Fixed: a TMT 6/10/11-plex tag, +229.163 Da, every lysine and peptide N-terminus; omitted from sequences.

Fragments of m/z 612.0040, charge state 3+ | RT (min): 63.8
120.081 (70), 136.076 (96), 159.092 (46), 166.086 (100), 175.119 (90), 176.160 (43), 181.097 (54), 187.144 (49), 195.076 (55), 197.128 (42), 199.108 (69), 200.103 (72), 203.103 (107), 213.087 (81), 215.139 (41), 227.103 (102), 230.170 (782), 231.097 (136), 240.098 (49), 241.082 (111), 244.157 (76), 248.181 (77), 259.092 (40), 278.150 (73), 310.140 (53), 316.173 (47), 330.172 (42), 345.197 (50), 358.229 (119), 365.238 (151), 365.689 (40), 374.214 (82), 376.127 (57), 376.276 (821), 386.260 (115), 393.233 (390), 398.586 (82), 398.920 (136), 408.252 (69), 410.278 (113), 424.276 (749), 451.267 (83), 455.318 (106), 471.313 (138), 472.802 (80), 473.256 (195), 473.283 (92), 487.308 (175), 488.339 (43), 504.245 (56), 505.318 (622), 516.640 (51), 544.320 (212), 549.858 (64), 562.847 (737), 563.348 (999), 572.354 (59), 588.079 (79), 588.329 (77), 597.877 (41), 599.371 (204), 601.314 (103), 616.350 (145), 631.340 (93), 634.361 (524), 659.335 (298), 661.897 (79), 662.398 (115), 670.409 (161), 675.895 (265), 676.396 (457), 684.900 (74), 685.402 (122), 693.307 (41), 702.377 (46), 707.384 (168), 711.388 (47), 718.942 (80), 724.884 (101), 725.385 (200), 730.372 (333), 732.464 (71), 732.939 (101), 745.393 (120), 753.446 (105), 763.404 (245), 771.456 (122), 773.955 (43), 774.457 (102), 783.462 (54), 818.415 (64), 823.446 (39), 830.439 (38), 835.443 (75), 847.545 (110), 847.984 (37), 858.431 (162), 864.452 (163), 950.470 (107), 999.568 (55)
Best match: QLQATLDQYAVAQR
Chance of being right: 90%
Calculated monoisotopic mass: 1832.9948 Da
Error: -2.5 ppm
Share of listed intensity explained: 18%
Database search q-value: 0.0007
Source protein: Paramyosin, long form (Prm, P35415)
Location: 593-606
Marked peaks: 175.119 -> y1+; 374.214 -> y3+; 473.283 -> y4+; 544.320 -> y5+; 707.384 -> y6+; 835.443 -> y7+; 950.470 -> y8+; 358.229 -> b1+; 471.313 -> b2+; 599.371 -> b3+; 670.409 -> b4+; 771.456 -> b5+; 999.568 -> b7+; 818.415 -> y7-NH3+; 753.446 -> b5-H2O+; 136.076 -> Y immonium; 230.170 -> tag ion

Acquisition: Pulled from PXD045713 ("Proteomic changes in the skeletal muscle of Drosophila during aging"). The sample was taken from Drosophila melanogaster. The protease used was trypsin. The measurements used Orbitrap Fusion as the mass spectrometer and HCD for fragmentation.